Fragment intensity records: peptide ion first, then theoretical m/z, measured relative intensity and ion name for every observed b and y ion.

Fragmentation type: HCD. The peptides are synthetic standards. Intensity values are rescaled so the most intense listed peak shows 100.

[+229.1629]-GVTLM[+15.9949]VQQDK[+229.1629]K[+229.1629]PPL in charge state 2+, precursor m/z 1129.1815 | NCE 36
326.207 = 100% "y3"; 487.308 = 64% "b3"; 386.260 = 62% "b2"; 600.392 = 62% "b4"; 1040.723 = 55% "y5"
229.155 = 49% "y2"; 966.581 = 45% "b11^2"; 287.192 = 29% "b1"; 755.971 = 29% "y9^2"; 747.427 = 22% "b5"
1510.936 = 20% "y9"; 1283.809 = 13% "y7"; 1155.750 = 11% "y6"; 1217.640 = 11% "b9"; 1411.867 = 9% "y8"
787.952 = 7% "b10^2"; 706.437 = 5% "y8^2"; 974.554 = 5% "b7"; 1015.108 = 5% "b12^2"

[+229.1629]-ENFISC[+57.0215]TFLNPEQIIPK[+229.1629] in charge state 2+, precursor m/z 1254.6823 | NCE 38
473.328 = 100% "y2"; 620.324 = 20% "b3"; 733.408 = 16% "b4"; 376.276 = 12% "y1"; 586.413 = 11% "y3"
473.256 = 10% "b2"; 820.440 = 8% "b5"; 1081.519 = 8% "b7"; 1228.587 = 8% "b8"; 359.213 = 7% "b1"
1455.714 = 7% "b10"; 980.471 = 6% "b6"; 1341.671 = 6% "b9"; 699.497 = 3% "y4"; 827.555 = 1% "y5"

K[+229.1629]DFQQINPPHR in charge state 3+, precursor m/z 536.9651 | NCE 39
473.292 = 100% "b2"; 506.283 = 62% "y4"; 748.419 = 22% "b4"; 733.410 = 20% "y6"; 175.119 = 19% "y1"
409.231 = 16% "y3"; 861.469 = 13% "y7"; 253.645 = 12% "y4^2"; 876.478 = 12% "b5"; 374.713 = 8% "b4^2"
438.742 = 7% "b5^2"; 310.684 = 5% "b3^2"; 312.178 = 4% "y2"; 205.119 = 2% "y3^2"; 495.285 = 2% "b6^2"
989.528 = 2% "y8"; 1103.605 = 1% "b7"

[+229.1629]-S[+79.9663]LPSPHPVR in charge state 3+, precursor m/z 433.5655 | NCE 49
175.119 = 100% "y1"; 371.240 = 98% "y3"; 397.169 = 41% "b1"; 508.299 = 14% "y4"; 274.187 = 13% "y2"
605.352 = 11% "y5"; 510.253 = 7% "b2"; 254.653 = 6% "y4^2"; 692.384 = 4% "y6"; 789.437 = 3% "y7"
186.124 = 2% "y3^2"; 303.180 = 2% "y5^2"

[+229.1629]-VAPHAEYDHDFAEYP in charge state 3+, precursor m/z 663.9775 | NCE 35
682.825 = 100% "b10^2"; 116.071 = 75% "y1"; 756.359 = 39% "b11^2"; 791.878 = 38% "b12^2"; 556.782 = 30% "b8^2"
400.276 = 27% "b2"; 856.399 = 27% "b13^2"; 279.134 = 23% "y2"; 317.697 = 20% "b4^2"; 625.312 = 14% "b9^2"
1112.557 = 13% "b8"; 329.239 = 11% "b1"; 417.737 = 11% "b6^2"; 634.387 = 9% "b4"; 497.328 = 8% "b3"
834.467 = 8% "b6"; 705.424 = 7% "b5"; 353.216 = 6% "b5^2"; 997.530 = 5% "b7"; 499.269 = 3% "b7^2"

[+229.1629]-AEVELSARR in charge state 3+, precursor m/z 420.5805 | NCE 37
430.250 = 100% "b2"; 529.318 = 58% "b3"; 658.361 = 57% "b4"; 175.119 = 55% "y1"; 301.690 = 42% "y5^2"
402.257 = 21% "y3"; 301.207 = 17% "b1"; 489.289 = 15% "y4"; 415.746 = 13% "y7^2"; 245.148 = 9% "y4^2"
602.373 = 9% "y5"; 480.267 = 7% "y8^2"; 731.416 = 5% "y6"; 366.212 = 4% "y6^2"; 201.632 = 3% "y3^2"
331.220 = 3% "y2"; 771.445 = 3% "b5"; 858.477 = 3% "b6"

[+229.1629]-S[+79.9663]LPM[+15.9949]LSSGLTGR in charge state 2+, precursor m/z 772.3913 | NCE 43
175.119 = 100% "y1"; 397.169 = 72% "b1"; 232.140 = 50% "y2"; 503.294 = 48% "y5"; 590.326 = 47% "y6"
677.358 = 42% "y7"; 790.442 = 39% "y8"; 333.188 = 27% "y3"; 510.253 = 12% "b2"; 446.272 = 11% "y4"
574.311 = 4% "y11^2"

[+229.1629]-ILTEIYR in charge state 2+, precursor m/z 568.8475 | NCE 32
686.429 = 100% "b4"; 799.513 = 71% "b5"; 175.119 = 66% "y1"; 794.441 = 52% "y6"; 962.576 = 31% "b6"
343.254 = 30% "b1"; 451.266 = 28% "y3"; 456.338 = 16% "b2"; 681.357 = 14% "y5"; 557.386 = 12% "b3"
338.182 = 6% "y2"; 580.309 = 5% "y4"

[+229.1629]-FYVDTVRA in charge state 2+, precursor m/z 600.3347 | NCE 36
754.397 = 100% "b4"; 446.272 = 67% "y4"; 855.445 = 45% "b5"; 540.302 = 26% "b2"; 823.431 = 25% "y7"
639.370 = 24% "b3"; 377.239 = 20% "b1"; 555.811 = 12% "b7^2"; 954.513 = 12% "b6"; 561.299 = 7% "y5"
345.224 = 5% "y3"; 246.156 = 4% "y2"

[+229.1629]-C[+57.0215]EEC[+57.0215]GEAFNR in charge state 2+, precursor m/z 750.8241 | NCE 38
175.119 = 100% "y1"; 507.267 = 64% "y4"; 390.201 = 48% "b1"; 994.381 = 48% "b6"; 519.243 = 33% "b2"
648.286 = 30% "b3"; 1065.418 = 30% "b7"; 853.362 = 21% "y7"; 865.338 = 21% "b5"; 808.317 = 18% "b4"
289.162 = 15% "y2"; 982.405 = 15% "y8"; 436.230 = 12% "y3"; 693.331 = 12% "y6"; 1111.447 = 12% "y9"
1326.529 = 12% "b9"; 1212.486 = 6% "b8"; 636.310 = 3% "y5"

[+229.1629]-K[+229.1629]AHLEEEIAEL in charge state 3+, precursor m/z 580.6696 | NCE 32
648.372 = 100% "b7^2"; 704.914 = 29% "b8^2"; 740.432 = 19% "b9^2"; 583.850 = 18% "b6^2"; 519.329 = 11% "b5^2"
132.102 = 9% "y1"; 398.266 = 7% "b3^2"; 454.808 = 6% "b4^2"; 804.953 = 5% "b10^2"; 261.145 = 2% "y2"
587.428 = 1% "b1"

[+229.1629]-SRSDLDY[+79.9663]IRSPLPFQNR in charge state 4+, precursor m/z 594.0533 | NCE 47
452.240 = 100% "b6^2"; 338.185 = 92% "b4^2"; 661.342 = 81% "y5"; 175.119 = 51% "y1"; 573.755 = 38% "b7^2"
564.289 = 23% "y4"; 871.478 = 23% "y7"; 237.155 = 18% "b2^2"; 417.220 = 17% "y3"; 472.568 = 11% "b9^3"
958.510 = 11% "y8"; 289.162 = 7% "y2"; 317.202 = 7% "b1"; 394.727 = 7% "b5^2"; 774.426 = 7% "y6"
331.174 = 6% "y5^2"; 630.297 = 6% "b8^2"; 675.362 = 6% "b4"; 903.473 = 6% "b6"; 280.671 = 5% "b3^2"
571.624 = 4% "b12^3"; 735.866 = 4% "y11^2"; 501.578 = 3% "b10^3"; 533.929 = 3% "b11^3"; 557.809 = 3% "y9^2"
708.348 = 2% "b9^2"; 788.446 = 2% "b5"; 1146.503 = 2% "b7"

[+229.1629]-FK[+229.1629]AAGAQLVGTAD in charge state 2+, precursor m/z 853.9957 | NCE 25
672.924 = 100% "b9^2"; 751.958 = 57% "b11^2"; 623.390 = 49% "b8^2"; 787.477 = 35% "b12^2"; 701.435 = 29% "b10^2"
566.848 = 15% "b7^2"; 462.219 = 6% "y5"; 1245.772 = 6% "b8"; 1132.688 = 5% "b7"; 1344.840 = 5% "b9"
205.082 = 3% "y2"; 575.304 = 3% "y6"; 876.571 = 3% "b4"; 1004.629 = 3% "b6"; 363.151 = 2% "y4"
734.497 = 2% "b2"; 805.534 = 2% "b3"; 306.130 = 1% "y3"